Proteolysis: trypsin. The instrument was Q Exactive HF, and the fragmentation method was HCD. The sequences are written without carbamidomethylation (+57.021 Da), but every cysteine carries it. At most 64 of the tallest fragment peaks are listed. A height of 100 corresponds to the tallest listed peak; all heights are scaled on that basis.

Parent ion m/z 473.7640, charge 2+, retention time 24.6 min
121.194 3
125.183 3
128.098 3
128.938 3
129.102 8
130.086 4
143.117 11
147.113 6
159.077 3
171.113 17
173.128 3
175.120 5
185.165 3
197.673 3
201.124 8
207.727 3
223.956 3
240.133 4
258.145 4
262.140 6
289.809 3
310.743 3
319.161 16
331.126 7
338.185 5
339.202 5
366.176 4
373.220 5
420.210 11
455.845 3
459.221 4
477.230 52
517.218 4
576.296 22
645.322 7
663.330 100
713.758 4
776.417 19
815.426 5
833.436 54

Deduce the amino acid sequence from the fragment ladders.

The precursor appears at m/z 473.7640 with charge 2+; its neutral mass is 945.513 Da.

With water plus a proton (19.018) as the starting point, the y ladder from the C-terminus reads:
y1 147.113: +128.095 = K
y2 262.140: +115.027 = D
y3 319.161: +57.021 = G
y4 420.210: +101.049 = T
y5 477.230: +57.020 = G
y6 576.296: +99.066 = V
y7 663.330: +87.034 = S
y8 776.417: +113.087 = L/I
y9 833.436: +57.019 = G
Delta mass, final y ion to intact peptide (MH+): 113.08 = L/I

With a calculated mass of 945.513 Da, LGISVGTGDK is the matched peptide. The ladders do not distinguish L from I.

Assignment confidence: confident
Peak assignments:
* 129.10 = y1-H2O
* 130.09 = y1-NH3
* 143.12 = a2
* 147.11 = y1
* 159.08 = internal GT
* 171.11 = b2
* 173.13 = internal IS-CO
* 201.12 = internal IS
* 240.13 = internal GIS-H2O
* 258.15 = internal GIS
* 262.14 = y2
* 319.16 = y3
* 331.13 = internal GTGD
* 420.21 = y4
* 459.22 = y5-H2O
* 477.23 = y5
* 576.30 = y6
* 645.32 = y7-H2O
* 663.33 = y7
* 776.42 = y8
* 815.43 = y9-H2O
* 833.44 = y9